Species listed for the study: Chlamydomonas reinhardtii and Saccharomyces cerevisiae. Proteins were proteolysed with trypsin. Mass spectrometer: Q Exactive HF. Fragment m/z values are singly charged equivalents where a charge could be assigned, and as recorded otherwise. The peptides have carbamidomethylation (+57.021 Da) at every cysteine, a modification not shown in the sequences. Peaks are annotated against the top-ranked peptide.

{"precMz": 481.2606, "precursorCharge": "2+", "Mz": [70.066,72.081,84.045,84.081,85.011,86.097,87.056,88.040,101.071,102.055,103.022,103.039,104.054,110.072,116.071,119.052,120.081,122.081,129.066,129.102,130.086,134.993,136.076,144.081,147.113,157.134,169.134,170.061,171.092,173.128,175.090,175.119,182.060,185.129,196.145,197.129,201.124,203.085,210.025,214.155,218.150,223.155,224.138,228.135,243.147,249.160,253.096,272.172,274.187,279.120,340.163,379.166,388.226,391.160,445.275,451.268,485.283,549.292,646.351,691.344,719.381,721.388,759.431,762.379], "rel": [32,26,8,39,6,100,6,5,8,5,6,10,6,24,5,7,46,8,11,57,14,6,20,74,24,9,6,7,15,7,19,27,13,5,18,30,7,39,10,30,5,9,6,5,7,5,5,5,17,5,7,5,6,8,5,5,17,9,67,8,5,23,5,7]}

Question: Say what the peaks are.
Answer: 175.119 y1 | 274.187 y2 | 549.292 y5 | 646.351 y6 | 759.431 y7 | 203.085 b2 | 175.090 a2 | 70.066 P immonium | 72.081 V immonium | 86.097 L/I immonium | 104.054 M immonium

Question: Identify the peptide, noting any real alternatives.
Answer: MALPSTSVR
Match probability: 98%
Other contenders: none close

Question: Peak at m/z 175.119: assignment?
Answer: m/z 175.119 represents y1, namely the last residue (R), charge 1+.

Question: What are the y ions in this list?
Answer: y1, y2, y5, y6 and y7.

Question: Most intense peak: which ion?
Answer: The ion observed at m/z 86.097 is L/I immonium. It represents the immonium ion of leucine or isoleucine.

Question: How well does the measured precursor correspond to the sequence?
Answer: The expected m/z is 481.2604, making the error +0.4 ppm.